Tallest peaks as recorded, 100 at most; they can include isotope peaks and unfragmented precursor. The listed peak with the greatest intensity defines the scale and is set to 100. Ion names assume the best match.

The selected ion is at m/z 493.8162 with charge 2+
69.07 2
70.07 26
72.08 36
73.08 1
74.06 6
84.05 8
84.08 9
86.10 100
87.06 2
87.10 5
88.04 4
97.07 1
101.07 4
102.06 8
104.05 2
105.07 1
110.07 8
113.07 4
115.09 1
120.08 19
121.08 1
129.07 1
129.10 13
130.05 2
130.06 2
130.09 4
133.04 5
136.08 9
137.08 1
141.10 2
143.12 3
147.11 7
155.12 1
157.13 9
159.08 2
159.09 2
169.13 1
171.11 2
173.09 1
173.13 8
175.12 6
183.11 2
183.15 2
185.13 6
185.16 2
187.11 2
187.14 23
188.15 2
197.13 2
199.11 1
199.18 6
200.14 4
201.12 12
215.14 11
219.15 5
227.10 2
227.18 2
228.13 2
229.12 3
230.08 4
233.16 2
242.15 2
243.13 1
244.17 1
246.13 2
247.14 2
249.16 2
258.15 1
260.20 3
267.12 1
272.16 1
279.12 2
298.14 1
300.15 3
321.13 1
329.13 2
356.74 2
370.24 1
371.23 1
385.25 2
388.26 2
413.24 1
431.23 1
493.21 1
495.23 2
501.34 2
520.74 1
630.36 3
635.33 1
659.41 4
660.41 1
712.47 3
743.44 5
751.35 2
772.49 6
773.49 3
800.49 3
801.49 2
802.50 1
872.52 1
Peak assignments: 74.06 is a(1), 84.05 is Imm-Q-NH3, 84.08 is Imm-K-NH3, 86.10 is Imm-L/I, 87.10 is Imm-L/I isotope, 101.07 is Imm-Q, 129.10 is y(1)-H2O, 130.09 is y(1)-NH3, 147.11 is y(1), 187.14 is a(2), 188.15 is a(2) isotope, 197.13 is b(2)-H2O, 215.14 is b(2), 260.20 is y(2), 370.24 is y(3)-H2O, 371.23 is y(3)-NH3, 388.26 is y(3), 501.34 is y(4), 659.41 is y(6), 660.41 is y(6) isotope, 772.49 is y(7), 773.49 is y(7) isotope
Proposed peptides:
1) TLLGTIQLK [99%]
Elemental formula: C45H83N11O13 | Error: +0.7 ppm | Intensity explained: 43% | Backbone bonds with an ion: 6 of 8 | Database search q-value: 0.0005 | Species: Giardia intestinalis | Precursor neutral mass: 985.618 Da | Residues the ladder does not order: T1-L2, G4-T5

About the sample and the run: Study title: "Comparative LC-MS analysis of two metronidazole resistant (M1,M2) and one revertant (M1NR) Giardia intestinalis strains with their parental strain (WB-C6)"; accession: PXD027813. The specimen is from Giardia lamblia ATCC 50803. Recorded for this sample: material: trophozoite cells; medium: TYI-S-33; strain: WB-C6; genotype: parental, metronidazole sensitive. Digestion was done with trypsin. Acquired on Q Exactive Plus with HCD.